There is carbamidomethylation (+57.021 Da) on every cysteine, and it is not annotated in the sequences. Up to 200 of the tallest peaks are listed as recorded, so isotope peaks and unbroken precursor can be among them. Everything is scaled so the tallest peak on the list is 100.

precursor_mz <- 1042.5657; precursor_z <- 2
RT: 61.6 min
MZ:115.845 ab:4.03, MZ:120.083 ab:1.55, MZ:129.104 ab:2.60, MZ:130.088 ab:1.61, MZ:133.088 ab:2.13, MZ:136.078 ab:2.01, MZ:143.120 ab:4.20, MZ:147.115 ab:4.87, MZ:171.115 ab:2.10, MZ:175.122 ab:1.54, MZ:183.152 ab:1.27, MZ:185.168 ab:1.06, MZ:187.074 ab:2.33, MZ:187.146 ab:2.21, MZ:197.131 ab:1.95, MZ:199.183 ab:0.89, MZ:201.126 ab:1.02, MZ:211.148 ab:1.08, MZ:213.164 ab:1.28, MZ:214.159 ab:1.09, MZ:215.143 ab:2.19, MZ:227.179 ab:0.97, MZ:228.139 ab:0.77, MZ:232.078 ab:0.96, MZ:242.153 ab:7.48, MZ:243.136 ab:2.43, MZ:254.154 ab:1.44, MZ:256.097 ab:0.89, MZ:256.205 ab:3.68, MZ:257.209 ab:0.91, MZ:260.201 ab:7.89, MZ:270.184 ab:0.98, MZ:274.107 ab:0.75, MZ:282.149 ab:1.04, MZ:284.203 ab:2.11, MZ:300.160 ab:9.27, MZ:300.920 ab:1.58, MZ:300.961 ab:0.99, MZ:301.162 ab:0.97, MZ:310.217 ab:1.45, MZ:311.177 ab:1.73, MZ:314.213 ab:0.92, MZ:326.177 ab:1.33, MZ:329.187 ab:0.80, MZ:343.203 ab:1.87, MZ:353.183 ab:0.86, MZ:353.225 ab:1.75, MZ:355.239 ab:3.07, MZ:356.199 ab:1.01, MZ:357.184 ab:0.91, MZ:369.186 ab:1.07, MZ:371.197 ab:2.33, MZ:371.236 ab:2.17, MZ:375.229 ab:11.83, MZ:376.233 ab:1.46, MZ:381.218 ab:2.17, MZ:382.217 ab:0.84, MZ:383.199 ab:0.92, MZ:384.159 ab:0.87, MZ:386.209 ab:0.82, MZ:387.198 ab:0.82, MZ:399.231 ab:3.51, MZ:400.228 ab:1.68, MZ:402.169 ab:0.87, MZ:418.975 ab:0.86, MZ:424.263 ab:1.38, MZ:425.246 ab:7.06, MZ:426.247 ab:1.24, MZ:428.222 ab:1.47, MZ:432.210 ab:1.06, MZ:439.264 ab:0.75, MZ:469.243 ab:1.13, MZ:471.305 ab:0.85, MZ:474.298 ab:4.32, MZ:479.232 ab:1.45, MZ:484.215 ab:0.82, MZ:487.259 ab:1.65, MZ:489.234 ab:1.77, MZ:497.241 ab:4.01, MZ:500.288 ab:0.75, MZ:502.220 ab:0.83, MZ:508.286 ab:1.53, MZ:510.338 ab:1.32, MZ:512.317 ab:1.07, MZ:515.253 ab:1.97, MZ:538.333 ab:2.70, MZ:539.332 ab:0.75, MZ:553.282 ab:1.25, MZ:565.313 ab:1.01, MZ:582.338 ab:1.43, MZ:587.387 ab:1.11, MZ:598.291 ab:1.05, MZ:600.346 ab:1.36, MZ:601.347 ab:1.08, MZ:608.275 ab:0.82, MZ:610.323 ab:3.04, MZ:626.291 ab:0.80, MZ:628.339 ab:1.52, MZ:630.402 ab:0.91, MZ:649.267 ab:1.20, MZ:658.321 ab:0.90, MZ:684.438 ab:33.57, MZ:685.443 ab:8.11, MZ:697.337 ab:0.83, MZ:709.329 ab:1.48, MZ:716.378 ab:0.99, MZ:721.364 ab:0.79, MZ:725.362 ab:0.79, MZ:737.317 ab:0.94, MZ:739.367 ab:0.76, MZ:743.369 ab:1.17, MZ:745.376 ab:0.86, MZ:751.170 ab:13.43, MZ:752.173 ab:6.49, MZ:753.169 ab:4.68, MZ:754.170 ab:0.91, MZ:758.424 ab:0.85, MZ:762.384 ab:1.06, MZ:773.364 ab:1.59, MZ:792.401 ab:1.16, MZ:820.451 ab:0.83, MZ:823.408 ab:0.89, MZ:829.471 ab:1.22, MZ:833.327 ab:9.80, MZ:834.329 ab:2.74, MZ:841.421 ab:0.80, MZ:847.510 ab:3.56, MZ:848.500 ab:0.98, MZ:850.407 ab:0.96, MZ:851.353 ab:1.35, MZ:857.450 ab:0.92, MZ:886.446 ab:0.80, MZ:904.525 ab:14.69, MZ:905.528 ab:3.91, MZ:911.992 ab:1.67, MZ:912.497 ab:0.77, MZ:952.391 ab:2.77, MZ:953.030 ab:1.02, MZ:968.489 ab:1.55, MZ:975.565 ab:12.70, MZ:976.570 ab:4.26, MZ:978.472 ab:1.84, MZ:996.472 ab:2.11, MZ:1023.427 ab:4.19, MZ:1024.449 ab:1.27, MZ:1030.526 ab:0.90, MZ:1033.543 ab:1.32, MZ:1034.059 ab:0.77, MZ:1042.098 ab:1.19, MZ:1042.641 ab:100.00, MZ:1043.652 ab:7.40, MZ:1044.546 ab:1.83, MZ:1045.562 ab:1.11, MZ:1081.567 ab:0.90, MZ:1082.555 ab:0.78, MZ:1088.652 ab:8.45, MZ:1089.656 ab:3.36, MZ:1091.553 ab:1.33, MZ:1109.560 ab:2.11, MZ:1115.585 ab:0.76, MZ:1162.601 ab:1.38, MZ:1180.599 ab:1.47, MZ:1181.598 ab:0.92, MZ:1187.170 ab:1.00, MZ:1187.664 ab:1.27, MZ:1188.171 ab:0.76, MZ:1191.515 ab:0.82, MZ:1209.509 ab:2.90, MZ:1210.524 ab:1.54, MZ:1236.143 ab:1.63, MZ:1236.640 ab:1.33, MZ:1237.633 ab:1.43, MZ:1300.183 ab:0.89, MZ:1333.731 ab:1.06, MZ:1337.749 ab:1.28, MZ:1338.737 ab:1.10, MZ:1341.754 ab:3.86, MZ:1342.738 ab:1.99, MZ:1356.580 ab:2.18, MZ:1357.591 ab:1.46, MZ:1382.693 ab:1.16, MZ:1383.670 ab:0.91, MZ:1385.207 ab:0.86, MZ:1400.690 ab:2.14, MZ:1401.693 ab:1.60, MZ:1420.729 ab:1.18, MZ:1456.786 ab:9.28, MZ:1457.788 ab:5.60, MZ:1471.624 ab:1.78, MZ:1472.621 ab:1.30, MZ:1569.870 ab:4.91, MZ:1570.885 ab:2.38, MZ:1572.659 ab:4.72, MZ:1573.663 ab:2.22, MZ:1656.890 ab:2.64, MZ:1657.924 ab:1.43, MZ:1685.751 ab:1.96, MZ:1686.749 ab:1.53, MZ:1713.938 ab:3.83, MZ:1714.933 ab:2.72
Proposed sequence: AGLEGSLDN(-17.03)GVLAGYPLVDIK, probability 0.70; else anything else, probability 0.30
Precursor neutral mass: 2083.117 Da
Assignments:
129.104,y1-H2O
130.088,y1-NH3
136.078,Imm-Y
143.120,internal-GL-CO
147.115,y1
171.115,internal-GL
183.152,internal-PL-CO
185.168,internal-VL-CO
187.074,internal-EG
201.126,internal-SL
211.148,internal-PL
213.164,internal-VL
214.159,a3
215.143,internal-LE-CO
242.153,b3
243.136,internal-LE
256.097,internal-EGS-H2O
260.201,y2
270.184,internal-GVL
274.107,internal-EGS
282.149,internal-GLE-H2O
284.203,internal-VLA
300.160,internal-GLE
301.162,internal-GLE M+1
310.217,internal-PLV
343.203,a4
353.183,b4-H2O
357.184,internal-GLEG
371.197,b4
375.229,y3
376.233,y3 M+1
425.246,internal-PLVD
426.247,internal-PLVD M+1
428.222,b5
474.298,y4
487.259,a6
497.241,b6-H2O
515.253,b6
538.333,internal-PLVDI
539.332,internal-PLVDI M+1
587.387,y5
600.346,a7
601.347,a7 M+1
610.323,b7-H2O
628.339,b7
684.438,y6
685.443,y6 M+1
725.362,b8-H2O
743.369,b8
820.451,y16-NH3++
847.510,y7
904.525,y8
905.528,y8 M+1
975.565,y9
976.570,y9 M+1
978.472,b11-H2O
996.472,b11
1034.059,precursor-NH3++
1081.567,a12
1088.652,y10
1089.656,y10 M+1
1091.553,b12-H2O
1109.560,b12
1180.599,b13
1181.598,b13 M+1
1237.633,b14
1341.754,y13
1383.670,b15-NH3
1400.690,b15
1401.693,b15 M+1
1456.786,y14
1457.788,y14 M+1
1569.870,y15
1570.885,y15 M+1
1713.938,y17
1714.933,y17 M+1

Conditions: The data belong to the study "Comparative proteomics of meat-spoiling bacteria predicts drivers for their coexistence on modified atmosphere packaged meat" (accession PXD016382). Sample details: material: bacterial cells; medium: meat simulation medium; time: exponential growth phase. Digest: trypsin. Acquired on Q Exactive HF-X with HCD.